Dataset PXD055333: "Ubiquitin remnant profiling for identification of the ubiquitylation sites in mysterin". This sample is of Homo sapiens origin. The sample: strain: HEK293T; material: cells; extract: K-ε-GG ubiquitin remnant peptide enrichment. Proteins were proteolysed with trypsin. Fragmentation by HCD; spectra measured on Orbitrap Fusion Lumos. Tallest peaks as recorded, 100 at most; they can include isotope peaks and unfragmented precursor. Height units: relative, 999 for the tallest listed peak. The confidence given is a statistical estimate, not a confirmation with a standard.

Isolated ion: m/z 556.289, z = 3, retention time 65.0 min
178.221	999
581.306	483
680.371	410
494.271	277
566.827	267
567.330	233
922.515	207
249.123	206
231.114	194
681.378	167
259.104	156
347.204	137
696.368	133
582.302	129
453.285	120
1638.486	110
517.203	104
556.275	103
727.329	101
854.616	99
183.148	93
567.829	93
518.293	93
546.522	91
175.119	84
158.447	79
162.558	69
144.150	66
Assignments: [(175.119, "y1"), (347.204, "y3"), (494.271, "y4"), (581.306, "y5"), (680.371, "y6"), (922.515, "y7"), (518.293, "y8 2+"), (566.827, "y9 2+"), (259.104, "b2-H2O"), (517.203, "b5-H2O"), (249.123, "a2"), (453.285, "int PIK[GG]"), (567.330, "y9 2+ isotope"), (567.829, "y9 2+ 2nd isotope"), (681.378, "y6 isotope")]
Peptide matches:
1. EFSGNPIK[GG]VSFATR (very high)
Molecular formula: C74H115N21O23
Calculated monoisotopic mass: 1665.8475 Da
Backbone bonds with an ion: 8 of 13
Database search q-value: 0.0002
Source protein: RNA-binding protein FUS (FUS, P35637)
Protein's organism: Homo sapiens